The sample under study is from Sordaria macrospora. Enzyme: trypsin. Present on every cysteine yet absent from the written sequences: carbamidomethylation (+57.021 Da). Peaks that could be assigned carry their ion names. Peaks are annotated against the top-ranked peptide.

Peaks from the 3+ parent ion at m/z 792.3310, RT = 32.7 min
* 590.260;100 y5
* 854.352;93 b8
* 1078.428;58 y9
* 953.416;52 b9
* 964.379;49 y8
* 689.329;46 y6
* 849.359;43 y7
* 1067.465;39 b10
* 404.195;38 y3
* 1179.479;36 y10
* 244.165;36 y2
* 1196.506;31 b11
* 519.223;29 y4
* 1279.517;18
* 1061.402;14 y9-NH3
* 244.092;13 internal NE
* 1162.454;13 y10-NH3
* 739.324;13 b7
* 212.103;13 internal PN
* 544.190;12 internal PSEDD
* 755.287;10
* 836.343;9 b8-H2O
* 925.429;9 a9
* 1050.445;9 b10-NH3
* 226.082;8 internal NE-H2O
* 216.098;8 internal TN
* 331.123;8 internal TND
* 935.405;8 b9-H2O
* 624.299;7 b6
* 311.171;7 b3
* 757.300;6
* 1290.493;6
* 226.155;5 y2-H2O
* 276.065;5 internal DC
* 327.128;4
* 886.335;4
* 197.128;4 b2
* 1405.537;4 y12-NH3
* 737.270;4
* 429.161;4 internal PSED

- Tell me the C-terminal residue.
  Lysine (K).

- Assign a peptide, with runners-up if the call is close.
    VPNPSEDDVNETNDCVADCPK, probability 0.98

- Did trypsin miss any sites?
  Count: 0.

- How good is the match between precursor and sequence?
  The calculated m/z is 792.3302, so the error is +0.9 ppm.

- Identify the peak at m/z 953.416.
  Peak m/z 953.416 -> b9: the first 9 residues (VPNPSEDDV), charge 1+.